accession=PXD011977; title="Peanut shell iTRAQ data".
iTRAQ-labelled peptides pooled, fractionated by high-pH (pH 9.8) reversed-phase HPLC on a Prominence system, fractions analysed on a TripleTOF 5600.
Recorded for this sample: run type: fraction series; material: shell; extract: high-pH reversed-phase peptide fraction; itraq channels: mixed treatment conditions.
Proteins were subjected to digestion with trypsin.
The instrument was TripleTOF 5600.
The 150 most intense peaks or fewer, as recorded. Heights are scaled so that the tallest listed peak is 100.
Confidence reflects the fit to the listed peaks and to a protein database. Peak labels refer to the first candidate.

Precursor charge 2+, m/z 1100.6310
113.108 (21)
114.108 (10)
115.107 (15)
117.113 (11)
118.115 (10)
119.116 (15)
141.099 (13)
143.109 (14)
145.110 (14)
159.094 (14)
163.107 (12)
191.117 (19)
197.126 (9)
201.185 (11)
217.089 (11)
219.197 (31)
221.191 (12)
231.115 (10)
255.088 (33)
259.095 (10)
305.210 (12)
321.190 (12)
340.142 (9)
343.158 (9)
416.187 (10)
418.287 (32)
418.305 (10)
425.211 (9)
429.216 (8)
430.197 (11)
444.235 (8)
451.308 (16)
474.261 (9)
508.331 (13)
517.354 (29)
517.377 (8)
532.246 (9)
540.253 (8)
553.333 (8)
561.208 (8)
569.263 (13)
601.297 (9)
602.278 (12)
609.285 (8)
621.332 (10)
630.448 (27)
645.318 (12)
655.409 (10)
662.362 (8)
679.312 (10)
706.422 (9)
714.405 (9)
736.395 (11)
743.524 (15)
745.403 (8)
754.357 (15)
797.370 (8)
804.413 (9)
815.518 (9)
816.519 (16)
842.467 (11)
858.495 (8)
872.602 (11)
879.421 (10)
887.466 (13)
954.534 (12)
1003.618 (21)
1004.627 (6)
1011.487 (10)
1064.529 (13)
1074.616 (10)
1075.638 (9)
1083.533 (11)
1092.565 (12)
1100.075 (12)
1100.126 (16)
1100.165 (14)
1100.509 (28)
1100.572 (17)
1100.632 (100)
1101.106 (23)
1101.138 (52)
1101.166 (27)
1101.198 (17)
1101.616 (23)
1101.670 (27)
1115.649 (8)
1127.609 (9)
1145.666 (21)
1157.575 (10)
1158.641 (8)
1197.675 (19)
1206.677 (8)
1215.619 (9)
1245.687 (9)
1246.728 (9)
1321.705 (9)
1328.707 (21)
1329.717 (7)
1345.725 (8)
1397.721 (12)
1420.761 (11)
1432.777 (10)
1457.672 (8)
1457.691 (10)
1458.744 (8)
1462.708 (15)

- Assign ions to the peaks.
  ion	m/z
b2	517.35
b3	630.45
b6	1003.62
reporter	113.11
b8	1145.67
y10	1328.71
y9	1197.68
reporter	119.12
b4	743.52
reporter	115.11
y2	508.33
whole tag	305.21
y13^2	842.47
reporter	117.11
b1	418.31
y3	655.41
b11	1432.78
reporter	114.11
reporter	118.12
b9	1246.73
y10 13C	1329.72
b6 13C	1004.63

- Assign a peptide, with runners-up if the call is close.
  (+304.21)-LVLLEMAATGELFGK(+304.21) (confidence 99%)